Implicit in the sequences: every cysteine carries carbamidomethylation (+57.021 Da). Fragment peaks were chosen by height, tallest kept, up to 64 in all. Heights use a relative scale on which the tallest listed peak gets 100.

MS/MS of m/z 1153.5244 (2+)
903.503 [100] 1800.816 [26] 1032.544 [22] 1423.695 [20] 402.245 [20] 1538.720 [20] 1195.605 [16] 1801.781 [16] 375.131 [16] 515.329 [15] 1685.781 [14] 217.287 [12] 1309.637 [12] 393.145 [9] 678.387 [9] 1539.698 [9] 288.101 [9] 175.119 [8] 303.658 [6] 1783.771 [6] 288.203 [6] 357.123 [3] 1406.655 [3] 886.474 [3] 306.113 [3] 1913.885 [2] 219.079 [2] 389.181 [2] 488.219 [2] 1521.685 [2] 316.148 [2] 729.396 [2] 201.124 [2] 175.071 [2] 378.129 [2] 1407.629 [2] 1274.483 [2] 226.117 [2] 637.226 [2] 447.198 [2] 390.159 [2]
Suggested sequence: SSMSIDFDNNYEPQYINIR
Confidence: 99%
Mods: none
Elemental formula: C100H148N26O35S
Theoretical neutral mass: 2305.0321 Da
Error: +0.9 ppm
Matched intensity: 87%
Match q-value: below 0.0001
Species: Streptococcus mutans
Precursor neutral mass: 2305.034 Da
Labelled peaks: 175.07 b(2); 175.12 y(1); 201.12 internal SI; 219.08 internal SM; 226.12 internal PQ; 288.10 b(3)-H2O; 288.20 y(2); 306.11 b(3); 316.15 internal SID; 375.13 b(4)-H2O; 378.13 internal DFD; 389.18 internal PQY; 393.15 b(4); 402.25 y(3); 488.22 b(5)-H2O; 515.33 y(4); 678.39 y(5); 729.40 internal PQYINI; 886.47 y(7)-NH3; 903.50 y(7); 1032.54 y(8); 1195.61 y(9); 1274.48 b(11); 1309.64 y(10); 1406.66 y(11)-NH3; 1423.70 y(11); 1521.69 y(12)-NH3; 1538.72 y(12); 1685.78 y(13); 1783.77 y(14)-NH3; 1800.82 y(14); 1913.89 y(15)

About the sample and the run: The origin of the sample is Streptococcus mutans serotype C. Experimental condition: material: cytoplasmic membrane; medium: Terleckyj defined medium; genotype: wild type. Protein digestion was performed with trypsin. The data come from Q Exactive HF.